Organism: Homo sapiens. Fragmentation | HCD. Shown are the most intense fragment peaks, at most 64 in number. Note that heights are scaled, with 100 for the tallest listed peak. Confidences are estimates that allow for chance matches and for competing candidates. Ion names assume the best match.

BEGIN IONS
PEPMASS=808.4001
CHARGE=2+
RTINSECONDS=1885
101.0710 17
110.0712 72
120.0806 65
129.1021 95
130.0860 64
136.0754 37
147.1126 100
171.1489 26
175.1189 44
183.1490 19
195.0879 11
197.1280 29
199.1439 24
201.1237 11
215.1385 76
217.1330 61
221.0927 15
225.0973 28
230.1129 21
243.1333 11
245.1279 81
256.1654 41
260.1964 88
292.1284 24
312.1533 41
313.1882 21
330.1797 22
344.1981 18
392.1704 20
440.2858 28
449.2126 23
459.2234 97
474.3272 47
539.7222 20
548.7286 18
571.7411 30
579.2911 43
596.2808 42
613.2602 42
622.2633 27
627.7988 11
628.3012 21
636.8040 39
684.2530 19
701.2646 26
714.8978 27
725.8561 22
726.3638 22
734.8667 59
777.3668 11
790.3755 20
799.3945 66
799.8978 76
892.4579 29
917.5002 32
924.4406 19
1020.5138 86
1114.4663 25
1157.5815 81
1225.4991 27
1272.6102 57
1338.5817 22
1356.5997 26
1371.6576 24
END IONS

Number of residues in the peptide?
15 residues.

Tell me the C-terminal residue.
K, that is, lysine.

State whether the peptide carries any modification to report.
Yes. Modification(s): deamidation on N4.

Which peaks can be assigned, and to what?
ion	m/z
y1	147.1126
y2	260.1964
y4	474.3272
y8	892.4579
y10	1020.5138
y11	1157.5815
y11^2+	579.2911
y12	1272.6102
y12^2+	636.8040
y13	1371.6576
y14^2+	734.8667
b2	245.1279
b3	344.1981
b4	459.2234
b5	596.2808
b11^2+	571.7411
b12^2+	622.2633
b13	1356.5997
y1-H2O	129.1021
y1-NH3	130.0860
y12-H2O^2+	627.7988
y14-H2O^2+	725.8561
b12-H2O	1225.4991
b12-H2O^2+	613.2602
b13-H2O	1338.5817
a2	217.1330
precursor-H2O^2+	799.3945
internal HG	195.0879
internal PV	197.1280
internal TL	215.1385
internal PVN[Deamidated]	312.1533
internal PVN[Deamidated]H	449.2126
immonium H	110.0712
immonium F	120.0806
y14-H2O^2+ iso1	726.3638
precursor-H2O^2+ iso1	799.8978

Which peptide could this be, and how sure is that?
{"FPVN[Deamidated]HGASSEDTLLK": 0.99}

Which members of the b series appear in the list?
b2, b3, b4, b5, b11, b12 and b13.

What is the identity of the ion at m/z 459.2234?
That peak, m/z 459.2234, is b4: the first 4 residues (FPVN), charge 1+.

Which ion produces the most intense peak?
The peak at m/z 147.1126 is y1: the last residue (K), charge 1+.

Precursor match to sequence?
Error -2.0 ppm vs. calculated m/z 808.4018.